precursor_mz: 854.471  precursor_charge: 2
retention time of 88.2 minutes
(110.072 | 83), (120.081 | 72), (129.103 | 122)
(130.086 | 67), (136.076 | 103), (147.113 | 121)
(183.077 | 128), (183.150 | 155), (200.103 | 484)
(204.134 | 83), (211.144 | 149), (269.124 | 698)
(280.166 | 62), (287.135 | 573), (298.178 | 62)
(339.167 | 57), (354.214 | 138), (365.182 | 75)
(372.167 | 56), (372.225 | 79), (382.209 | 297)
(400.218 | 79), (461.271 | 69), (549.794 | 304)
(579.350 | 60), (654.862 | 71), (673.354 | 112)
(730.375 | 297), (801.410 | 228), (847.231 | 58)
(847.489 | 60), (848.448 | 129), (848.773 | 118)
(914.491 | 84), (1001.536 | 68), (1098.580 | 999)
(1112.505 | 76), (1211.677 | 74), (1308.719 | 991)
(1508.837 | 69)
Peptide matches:
- AQSLPLPSLAGPDASVGK | 99%
Formula: C75H126N20O25 | Monoisotopic mass: 1706.9203 Da | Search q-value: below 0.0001 | Protein's organism: Mus musculus | Observed mass: 1706.927 Da | Residues the ladder does not order: A1-Q2, P5-L6, P12-D13, A14-V16
Fragment ions: 147.11 y_1, 204.13 y_2, 461.27 y_5, 673.35 y_7, 730.38 y_8, 801.41 y_9, 914.49 y_10, 1001.54 y_11, 1098.58 y_12, 549.79 y_12^2, 1308.72 y_14, 654.86 y_14^2, 1508.84 y_16, 200.10 b_2, 287.14 b_3, 400.22 b_4, 129.10 y_1-H2O, 130.09 y_1-NH3, 372.23 y_4-H2O, 183.08 b_2-NH3, 269.12 b_3-H2O, 382.21 b_4-H2O, 183.15 int LP-CO, 211.14 int LP, 280.17 int SLP-H2O, 298.18 int SLP, 579.35 int PLPSLA

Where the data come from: The biological source of the sample is Mus musculus. The proteins had been digested by trypsin. Measured on Q Exactive HF (HCD).